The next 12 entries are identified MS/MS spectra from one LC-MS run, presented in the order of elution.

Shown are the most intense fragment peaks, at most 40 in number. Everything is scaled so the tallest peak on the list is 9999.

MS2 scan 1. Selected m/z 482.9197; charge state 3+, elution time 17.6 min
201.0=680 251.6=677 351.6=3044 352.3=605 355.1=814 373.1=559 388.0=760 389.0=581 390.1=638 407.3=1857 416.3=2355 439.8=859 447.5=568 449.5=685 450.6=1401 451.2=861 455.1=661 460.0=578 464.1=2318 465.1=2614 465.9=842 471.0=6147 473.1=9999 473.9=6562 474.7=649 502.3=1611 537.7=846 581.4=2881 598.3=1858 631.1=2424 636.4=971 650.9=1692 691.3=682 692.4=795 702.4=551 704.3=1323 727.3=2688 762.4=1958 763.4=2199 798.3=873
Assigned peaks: y4 at 502.3, y6 +AE at 702.4, y6++ at 351.6, y7++ +E at 416.3, y9++ +KD at 537.7, y10++ +S at 581.4, y11++ +V at 631.1, b9++ at 473.1, y7-H2O++ at 407.3, b4-H2O at 355.1, b6-H2O at 598.3, b7-H2O at 727.3, b8-H2O at 798.3
Match: EGVSKDEAENLKK - near certain
PTMs: none; Formula: C60H103N17O24; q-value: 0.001; Stretches of unproven order: E1-G2, K5-D6, A8-E9, N10-K13

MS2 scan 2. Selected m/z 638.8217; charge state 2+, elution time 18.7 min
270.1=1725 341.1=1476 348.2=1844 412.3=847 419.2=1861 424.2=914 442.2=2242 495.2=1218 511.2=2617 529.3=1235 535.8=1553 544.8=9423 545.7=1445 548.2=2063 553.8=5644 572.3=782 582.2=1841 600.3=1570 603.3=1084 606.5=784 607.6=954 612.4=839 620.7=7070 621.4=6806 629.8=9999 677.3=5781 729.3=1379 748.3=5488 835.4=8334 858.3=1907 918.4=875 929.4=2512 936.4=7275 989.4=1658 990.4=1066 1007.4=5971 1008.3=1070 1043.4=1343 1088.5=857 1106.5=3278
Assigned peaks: y3 +NSK at 348.2, y4 +A at 419.2, y5 +E at 548.2, y6 +E at 677.3, y7 +A at 748.3, y8 +S at 835.4, y9 +T at 936.4, y10 +A at 1007.4, y11 +V at 1106.5, y11++ at 553.8, y12++ +V at 603.3, b3 +AVV at 270.1, b4 +A at 341.1, b5 +T at 442.2, b6 +S at 529.3, b7 +A at 600.3, b8 +E at 729.3, b9 +E at 858.3, b10 +A at 929.4, b11 +N at 1043.4, y9-H2O at 918.4, y10-H2O at 989.4, y10-H2O++ at 495.2, y11-H2O at 1088.5, b5-H2O at 424.2, b6-H2O at 511.2, a7 at 572.3, parent-H2O++ at 629.8, y10 13C at 1008.3
Match: AVVATSAEEANSK - near certain
PTMs: none; Formula: C52H89N15O22; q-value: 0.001; Stretches of unproven order: S12-K13

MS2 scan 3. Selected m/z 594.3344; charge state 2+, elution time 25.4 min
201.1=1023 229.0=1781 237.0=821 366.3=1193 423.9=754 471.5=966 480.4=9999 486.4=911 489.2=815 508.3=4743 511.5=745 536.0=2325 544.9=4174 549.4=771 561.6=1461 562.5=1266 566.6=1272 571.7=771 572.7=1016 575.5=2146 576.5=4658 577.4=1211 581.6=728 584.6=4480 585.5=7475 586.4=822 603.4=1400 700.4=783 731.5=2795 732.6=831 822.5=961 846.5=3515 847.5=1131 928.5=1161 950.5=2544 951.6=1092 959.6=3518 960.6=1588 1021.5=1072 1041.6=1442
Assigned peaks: y5 at 489.2, y6 +N at 603.4, y7 +K at 731.5, y7++ at 366.3, y8 +D at 846.5, y8++ at 423.9, y9 +I at 959.6, y9++ at 480.4, y10++ +E at 544.9, b2 +VE at 229.0, b9 at 928.5, b10 +I at 1041.6, y10-H2O++ at 536.0, a2 at 201.1, parent-H2O++ at 585.5, y7 13C at 732.6, y8 13C at 847.5, y9 13C at 960.6
Match: VEIDKNTGAIK - near certain
PTMs: none; Formula: C51H90N14O18; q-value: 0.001; Stretches of unproven order: T7-A9

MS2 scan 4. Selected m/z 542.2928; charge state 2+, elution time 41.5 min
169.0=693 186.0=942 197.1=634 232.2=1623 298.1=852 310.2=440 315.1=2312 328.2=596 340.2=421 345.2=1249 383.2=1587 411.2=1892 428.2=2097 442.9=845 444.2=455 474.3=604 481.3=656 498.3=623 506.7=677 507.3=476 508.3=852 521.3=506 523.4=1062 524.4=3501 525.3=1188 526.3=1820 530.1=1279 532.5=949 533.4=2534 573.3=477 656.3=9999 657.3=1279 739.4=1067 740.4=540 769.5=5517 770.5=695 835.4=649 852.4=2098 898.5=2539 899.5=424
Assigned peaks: y2 +GR at 232.2, y3 +I at 345.2, y6 +DPV at 656.3, y7 +L at 769.5, y8 +E at 898.5, b2 +AN at 186.0, b3 +E at 315.1, b4 +L at 428.2, b7 +DPV at 739.4, b8 +I at 852.4, y3-NH3 at 328.2, b2-NH3 at 169.0, b3-NH3 at 298.1, b4-NH3 at 411.2, b5-NH3 at 526.3, b8-NH3 at 835.4, parent-H2O++ at 533.4, y6 13C at 657.3, b7 13C at 740.4, y7 13C at 770.5, y8 13C at 899.5
Match: ANELDPVIGR - near certain
PTMs: none; Formula: C46H78N14O16; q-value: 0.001; Stretches of unproven order: A1-N2, D5-V7, G9-R10

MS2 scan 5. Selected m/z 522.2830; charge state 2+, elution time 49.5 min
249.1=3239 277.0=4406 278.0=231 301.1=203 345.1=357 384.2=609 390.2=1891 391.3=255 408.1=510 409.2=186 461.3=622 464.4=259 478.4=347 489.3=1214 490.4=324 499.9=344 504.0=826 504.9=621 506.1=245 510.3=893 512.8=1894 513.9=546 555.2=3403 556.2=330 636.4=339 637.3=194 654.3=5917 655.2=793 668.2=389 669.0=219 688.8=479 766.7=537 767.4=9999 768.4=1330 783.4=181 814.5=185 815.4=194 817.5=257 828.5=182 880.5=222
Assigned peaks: y3 +M(ox)NK at 408.1, y4 +F at 555.2, y5 +V at 654.3, y6 +I at 767.4, y6++ at 384.2, b2 +YL at 277.0, b3 +I at 390.2, b4 +V at 489.3, b5 +F at 636.4, b6 +M(ox) at 783.4, a2 at 249.1, a4 at 461.3, b3 13C at 391.3, y3 13C at 409.2, b4 13C at 490.4, y4 13C at 556.2, y5 13C at 655.2, y6 13C at 768.4
Match: YLIVFM(ox)NK - near certain
PTMs: oxidation on M6; Formula: C50H78N10O12S; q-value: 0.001; Stretches of unproven order: Y1-L2, N7-K8

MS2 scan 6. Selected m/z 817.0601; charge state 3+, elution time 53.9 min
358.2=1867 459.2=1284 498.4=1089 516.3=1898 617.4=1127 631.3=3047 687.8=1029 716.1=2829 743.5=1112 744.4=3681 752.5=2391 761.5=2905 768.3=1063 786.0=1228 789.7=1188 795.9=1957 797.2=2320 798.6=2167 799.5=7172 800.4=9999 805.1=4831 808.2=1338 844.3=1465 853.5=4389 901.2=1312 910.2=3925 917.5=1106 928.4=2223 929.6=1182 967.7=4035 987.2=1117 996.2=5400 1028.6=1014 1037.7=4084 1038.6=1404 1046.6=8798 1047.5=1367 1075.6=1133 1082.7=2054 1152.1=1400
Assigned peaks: y3 +PNK at 358.2, y4 +T at 459.2, y5 +G at 516.3, y6 +D at 631.3, y7 +L at 744.4, y9 +IA at 928.4, y10 +M(ox) at 1075.6, y20++ at 1082.7, b13++ at 687.8, b14++ +M(ox) at 761.5, b16++ +IA at 853.5, b17++ +L at 910.2, b18++ +D at 967.7, b19++ +G at 996.2, b20++ +T at 1046.6, b22++ +PN at 1152.1, y5-H2O at 498.4, b14-H2O++ at 752.5, b19-H2O++ at 987.2, b20-H2O++ at 1037.7, y16++ or b16-H2O++ at 844.3, y9 13C at 929.6
Match: GLDPHDQPNIDATM(ox)IALDGTPNK - very likely
PTMs: oxidation on M14; Formula: C103H165N29O38S; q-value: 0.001; Stretches of unproven order: G1-D3, P4-T13, I15-A16, P21-N22

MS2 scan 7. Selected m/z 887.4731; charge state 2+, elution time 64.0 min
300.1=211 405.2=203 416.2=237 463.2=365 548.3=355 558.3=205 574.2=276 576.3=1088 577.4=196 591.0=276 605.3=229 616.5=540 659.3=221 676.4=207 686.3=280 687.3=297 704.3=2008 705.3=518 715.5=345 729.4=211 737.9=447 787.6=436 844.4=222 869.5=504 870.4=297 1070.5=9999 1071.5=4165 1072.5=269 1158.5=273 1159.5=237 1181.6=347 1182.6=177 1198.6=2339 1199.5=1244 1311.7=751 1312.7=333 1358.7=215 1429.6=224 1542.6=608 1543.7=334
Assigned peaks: y4 at 416.2, y6 +SL at 616.5, y7 +V at 715.5, y8 +E at 844.4, y10 +PE at 1070.5, y11 +Q at 1198.6, y12 +L at 1311.7, y13++ +Y at 737.9, y14++ +V at 787.6, b3 +AEV at 300.1, b4 +Y at 463.2, b5 +L at 576.3, b6 +Q at 704.3, b10 at 1158.5, b12 +SL at 1358.7, b13 +A at 1429.6, b14 +I at 1542.6, y11-NH3 at 1181.6, b5-H2O at 558.3, b6-H2O at 686.3, b6-NH3 at 687.3, a5 at 548.3, a6 at 676.4, b5 13C at 577.4, b6 13C at 705.3, y10 13C at 1071.5, b10 13C at 1159.5, y11-NH3 13C at 1182.6, y11 13C at 1199.5, y12 13C at 1312.7, b14 13C at 1543.7
Match: AEVYLQPEEVSLAIGR - near certain
PTMs: none; Formula: C79H128N20O26; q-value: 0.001; Stretches of unproven order: A1-E2, P7-E8, S11-L12, G15-R16

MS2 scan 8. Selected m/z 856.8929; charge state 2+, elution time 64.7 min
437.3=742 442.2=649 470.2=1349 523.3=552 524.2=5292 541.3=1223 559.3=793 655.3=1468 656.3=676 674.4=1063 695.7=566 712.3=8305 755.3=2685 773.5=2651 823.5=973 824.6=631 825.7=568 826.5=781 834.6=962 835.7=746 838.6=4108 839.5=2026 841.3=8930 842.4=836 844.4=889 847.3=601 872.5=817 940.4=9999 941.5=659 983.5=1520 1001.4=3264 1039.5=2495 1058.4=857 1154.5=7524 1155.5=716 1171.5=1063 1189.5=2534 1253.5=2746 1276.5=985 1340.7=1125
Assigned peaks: y3 +FDR at 437.3, y4 +S at 524.2, y5 +M at 655.3, y6 +G at 712.3, y7 +E at 841.3, y8 +V at 940.4, y9 +V at 1039.5, y10 +D at 1154.5, y11 +V at 1253.5, y12 +S at 1340.7, b6 at 559.3, b7 +D at 674.4, b8 +V at 773.5, b9 +V at 872.5, b10 +E at 1001.4, b11 +G at 1058.4, b12 +M at 1189.5, b13 +S at 1276.5, b5-H2O at 442.2, b6-H2O at 541.3, b8-H2O at 755.3, b10-H2O at 983.5, b12-H2O at 1171.5, y7 13C at 842.4, y8 13C at 941.5, y10 13C at 1155.5
Match: GVDTSVDVVEGMSFDR - near certain
PTMs: none; Formula: C71H113N19O28S; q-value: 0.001; Stretches of unproven order: G1-T4, F14-R16

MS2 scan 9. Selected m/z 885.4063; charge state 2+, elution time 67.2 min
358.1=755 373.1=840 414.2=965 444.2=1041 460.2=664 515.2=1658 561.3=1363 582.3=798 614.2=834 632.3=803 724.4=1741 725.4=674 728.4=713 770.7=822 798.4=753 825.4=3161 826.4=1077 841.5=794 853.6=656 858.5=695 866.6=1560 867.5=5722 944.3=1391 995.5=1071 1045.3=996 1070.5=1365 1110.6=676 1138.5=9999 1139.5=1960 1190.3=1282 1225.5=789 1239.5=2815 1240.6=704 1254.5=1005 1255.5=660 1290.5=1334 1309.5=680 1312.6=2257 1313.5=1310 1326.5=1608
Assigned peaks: y4 at 582.3, y6 +SE at 798.4, y9 +PNE at 1138.5, y10 +T at 1239.5, y11 +S at 1326.5, b3 +AWD at 373.1, b4 +A at 444.2, b6 +ST at 632.3, y11-NH3 at 1309.5, b6-H2O at 614.2, b8-H2O at 825.4, a9 at 944.3, b8-H2O 13C at 826.4, y9 13C at 1139.5, y10 13C at 1240.6
Match: AWDASTPNESEFLFR - very likely
PTMs: none; Formula: C80H112N20O26; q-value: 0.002; Stretches of unproven order: A1-D3, P7-E9, S10-E11, F12-R15

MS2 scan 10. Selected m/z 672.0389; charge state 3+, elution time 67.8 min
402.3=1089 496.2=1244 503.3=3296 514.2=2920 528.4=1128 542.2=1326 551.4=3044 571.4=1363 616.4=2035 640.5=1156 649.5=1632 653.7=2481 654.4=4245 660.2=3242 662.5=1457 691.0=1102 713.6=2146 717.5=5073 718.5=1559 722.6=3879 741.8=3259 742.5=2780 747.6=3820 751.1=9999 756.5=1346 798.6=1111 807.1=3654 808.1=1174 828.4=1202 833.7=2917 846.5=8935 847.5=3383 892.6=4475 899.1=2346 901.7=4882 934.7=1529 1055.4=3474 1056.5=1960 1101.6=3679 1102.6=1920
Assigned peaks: y4 at 402.3, y5 +T at 503.3, y6 +I at 616.4, y7 +T at 717.5, y8 +E at 846.5, y14++ at 722.6, y15++ +G at 751.1, y18++ +STL at 901.7, b5 at 514.2, b6 +G at 571.4, b11 at 1055.4, b11++ at 528.4, b13++ +IE at 649.5, b15++ +TI at 756.5, b16++ +T at 807.1, b18++ +AL at 899.1, b19++ +A at 934.7, y8-H2O at 828.4, y14-H2O++ at 713.6, b5-H2O at 496.2, b13-H2O++ at 640.5, b14-H2O++ at 691.0, b15-H2O++ at 747.6, b17-H2O++ at 833.7, y7 13C at 718.5, y8 13C at 847.5, b11 13C at 1056.5
Match: IVSTLGPASNDIETITALAK - near certain
PTMs: none; Formula: C88H152N22O31; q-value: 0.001; Stretches of unproven order: I1-V2, S3-L5, P7-D11, A17-L18

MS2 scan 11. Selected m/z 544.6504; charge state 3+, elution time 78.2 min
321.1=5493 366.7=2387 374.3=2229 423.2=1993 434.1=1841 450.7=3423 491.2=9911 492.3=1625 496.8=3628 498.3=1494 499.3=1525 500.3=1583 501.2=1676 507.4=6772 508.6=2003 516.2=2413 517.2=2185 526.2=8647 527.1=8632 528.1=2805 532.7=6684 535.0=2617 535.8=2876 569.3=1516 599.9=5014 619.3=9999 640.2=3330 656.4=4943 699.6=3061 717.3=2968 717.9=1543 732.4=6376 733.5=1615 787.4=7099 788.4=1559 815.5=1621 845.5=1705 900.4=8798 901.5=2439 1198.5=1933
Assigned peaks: y3 +SSK at 321.1, y4 +L at 434.1, y5 +G at 491.2, y6 +Q at 619.3, y7 +I at 732.4, y7++ at 366.7, y8 +L at 845.5, y8++ at 423.2, y9++ +F at 496.8, y10++ +A at 532.7, y14++ at 717.3, b6 at 569.3, b7 +A at 640.2, b8 +F at 787.4, b9 +L at 900.4, b9++ at 450.7, b10++ +I at 507.4, b12 +QG at 1198.5, b12++ at 599.9, b13++ +L at 656.4, b14++ +S at 699.6, b10-H2O++ at 498.3, y5 13C at 492.3, y7 13C at 733.5, b8 13C at 788.4, b9 13C at 901.5
Match: VVGAEIAFLIQGLSSK - near certain
PTMs: none; Formula: C75H126N18O22; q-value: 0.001; Stretches of unproven order: G3-I6, S15-K16

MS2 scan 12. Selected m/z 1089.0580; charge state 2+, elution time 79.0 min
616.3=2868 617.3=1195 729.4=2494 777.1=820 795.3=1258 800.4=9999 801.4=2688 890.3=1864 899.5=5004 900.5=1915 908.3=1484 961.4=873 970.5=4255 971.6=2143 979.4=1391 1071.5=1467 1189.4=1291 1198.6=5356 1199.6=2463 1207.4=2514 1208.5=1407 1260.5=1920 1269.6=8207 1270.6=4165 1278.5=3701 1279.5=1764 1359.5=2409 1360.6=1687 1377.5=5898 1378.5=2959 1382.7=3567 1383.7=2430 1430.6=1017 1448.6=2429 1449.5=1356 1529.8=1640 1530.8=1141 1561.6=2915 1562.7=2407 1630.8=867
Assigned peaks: y6 at 616.3, y7 +I at 729.4, y8 +A at 800.4, y9 +V at 899.5, y10 +A at 970.5, y12 +DL at 1198.6, y13 +A at 1269.6, y14 +I at 1382.7, y15 +F at 1529.8, y16 +T at 1630.8, b8 at 795.3, b9 +I at 908.3, b10 +A at 979.4, b12 +DL at 1207.4, b13 +A at 1278.5, b14 +V at 1377.5, b15 +A at 1448.6, b16 +I at 1561.6, b8-H2O at 777.1, b9-H2O at 890.3, b10-H2O at 961.4, b12-H2O at 1189.4, b13-H2O at 1260.5, b14-H2O at 1359.5, b15-H2O at 1430.6, y6 13C at 617.3, y8 13C at 801.4, y9 13C at 900.5, y10 13C at 971.6, y12 13C at 1199.6, b12 13C at 1208.5, y13 13C at 1270.6, b13 13C at 1279.5, b14-H2O 13C at 1360.6, b14 13C at 1378.5, y14 13C at 1383.7, b15 13C at 1449.5, y15 13C at 1530.8, b16 13C at 1562.7
Match: SGETGDTFIADLAVAINGGQLK - very likely
PTMs: none; Formula: C94H153N25O34; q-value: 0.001; Stretches of unproven order: S1-D6, D11-L12, N17-K22

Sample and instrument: Proteolytic enzyme: trypsin. Run on LTQ Orbitrap Velos, fragmented with CID. Fragment masses are of low resolution, good to about 0.5 m/z.